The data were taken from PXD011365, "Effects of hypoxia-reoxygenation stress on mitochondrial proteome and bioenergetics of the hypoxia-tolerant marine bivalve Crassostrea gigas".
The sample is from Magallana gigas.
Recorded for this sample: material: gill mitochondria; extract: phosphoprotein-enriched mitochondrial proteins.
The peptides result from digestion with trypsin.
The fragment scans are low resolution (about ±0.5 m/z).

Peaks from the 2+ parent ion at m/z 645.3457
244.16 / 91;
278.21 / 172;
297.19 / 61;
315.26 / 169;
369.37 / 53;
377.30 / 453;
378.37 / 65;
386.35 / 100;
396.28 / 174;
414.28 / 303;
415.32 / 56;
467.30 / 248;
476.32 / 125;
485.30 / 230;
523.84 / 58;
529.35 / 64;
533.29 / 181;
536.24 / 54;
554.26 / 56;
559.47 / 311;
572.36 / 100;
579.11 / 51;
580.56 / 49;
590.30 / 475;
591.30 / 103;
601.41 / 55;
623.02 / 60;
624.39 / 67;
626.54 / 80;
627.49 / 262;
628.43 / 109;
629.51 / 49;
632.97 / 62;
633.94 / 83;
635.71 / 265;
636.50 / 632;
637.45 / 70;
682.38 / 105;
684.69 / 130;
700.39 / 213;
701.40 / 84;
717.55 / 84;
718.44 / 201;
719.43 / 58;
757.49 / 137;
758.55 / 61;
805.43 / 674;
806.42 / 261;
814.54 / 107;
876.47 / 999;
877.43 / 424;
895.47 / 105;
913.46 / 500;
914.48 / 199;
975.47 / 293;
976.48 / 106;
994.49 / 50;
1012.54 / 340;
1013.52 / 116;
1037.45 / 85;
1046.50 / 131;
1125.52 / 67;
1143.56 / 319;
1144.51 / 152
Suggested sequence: TAAAVASQGGVVMK
Chance of being right: 99%
Mods: none; Elemental formula: C54H96N16O18S; Calculated mass: 1288.6809 Da; Error: -3.2 ppm; Bond coverage: 12 of 13; Order taken from the database: T1-A2
Assigned peaks:
244.16 / 91 b3;
278.21 / 172 y2;
297.19 / 61 b4-H2O;
315.26 / 169 b4;
369.37 / 53 ?;
377.30 / 453 y3;
378.37 / 65 y3 13C;
386.35 / 100 a5;
396.28 / 174 b5-H2O;
414.28 / 303 b5;
415.32 / 56 b5 13C;
467.30 / 248 b6-H2O;
476.32 / 125 y4;
485.30 / 230 b6;
523.84 / 58 y11++;
529.35 / 64 ?;
533.29 / 181 y5;
536.24 / 54 ?;
554.26 / 56 b7-H2O;
559.47 / 311 y12++;
572.36 / 100 b7 or y6-H2O;
579.11 / 51 ?;
580.56 / 49 ?;
590.30 / 475 y6;
591.30 / 103 y6 13C;
601.41 / 55 ?;
623.02 / 60 ?;
624.39 / 67 ?;
626.54 / 80 ?;
627.49 / 262 ?;
628.43 / 109 ?;
629.51 / 49 ?;
632.97 / 62 ?;
633.94 / 83 ?;
635.71 / 265 ?;
636.50 / 632 parent-H2O++;
637.45 / 70 ?;
682.38 / 105 b8-H2O;
684.69 / 130 ?;
700.39 / 213 b8;
701.40 / 84 ?;
717.55 / 84 ?;
718.44 / 201 y7;
719.43 / 58 y7 13C;
757.49 / 137 b9;
758.55 / 61 b9 13C;
805.43 / 674 y8;
806.42 / 261 y8 13C;
814.54 / 107 b10;
876.47 / 999 y9;
877.43 / 424 y9 13C;
895.47 / 105 b11-H2O;
913.46 / 500 b11;
914.48 / 199 b11 13C;
975.47 / 293 y10;
976.48 / 106 y10 13C;
994.49 / 50 b12-H2O;
1012.54 / 340 b12;
1013.52 / 116 b12 13C;
1037.45 / 85 ?;
1046.50 / 131 y11;
1125.52 / 67 b13-H2O;
1143.56 / 319 b13;
1144.51 / 152 b13 13C